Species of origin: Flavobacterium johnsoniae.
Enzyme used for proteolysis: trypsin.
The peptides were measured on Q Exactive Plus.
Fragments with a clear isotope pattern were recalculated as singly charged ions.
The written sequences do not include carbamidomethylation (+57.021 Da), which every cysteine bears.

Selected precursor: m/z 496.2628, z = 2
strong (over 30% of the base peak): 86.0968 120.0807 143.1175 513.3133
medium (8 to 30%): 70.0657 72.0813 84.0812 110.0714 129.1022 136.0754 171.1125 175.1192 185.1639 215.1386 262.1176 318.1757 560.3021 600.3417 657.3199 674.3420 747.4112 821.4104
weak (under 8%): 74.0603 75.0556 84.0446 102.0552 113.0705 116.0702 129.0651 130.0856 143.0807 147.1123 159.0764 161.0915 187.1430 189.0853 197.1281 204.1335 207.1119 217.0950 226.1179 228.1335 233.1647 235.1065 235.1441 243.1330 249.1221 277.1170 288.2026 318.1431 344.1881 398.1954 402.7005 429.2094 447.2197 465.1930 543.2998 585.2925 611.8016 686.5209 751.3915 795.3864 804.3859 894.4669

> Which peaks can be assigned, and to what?
y1+ at 147.1123; y2+ at 204.1335; y4+ at 447.2197; y5+ at 560.3021; y7+ at 821.4104; b2+ at 171.1125; b3+ at 318.1757; b6+ at 674.3420; y1-H2O+ at 129.1022; y1-NH3+ at 130.0856; y4-H2O+ at 429.2094; y7-NH3+ at 804.3859; y7-NH3++ at 402.7005; b6-NH3+ at 657.3199; a2+ at 143.1175; LE-CO internal at 215.1386; NL internal at 228.1335; LE internal at 243.1330; FN internal at 262.1176; immonium V at 72.0813; immonium E-H2O at 84.0446; immonium K-NH3 at 84.0812; immonium L/I at 86.0968; immonium E at 102.0552; immonium F at 120.0807

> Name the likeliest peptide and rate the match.
AVFNLENGK
Match confidence: good, 85%

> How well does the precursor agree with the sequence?
Theory gives m/z 496.2640; the error is then -2.4 ppm.

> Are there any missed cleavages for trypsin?
Zero.

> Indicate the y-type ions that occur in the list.
y1, y2, y4, y5 and y7.

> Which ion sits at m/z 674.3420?
m/z 674.3420 is due to b6+, that is, the first 6 residues (AVFNLE), charge 1+.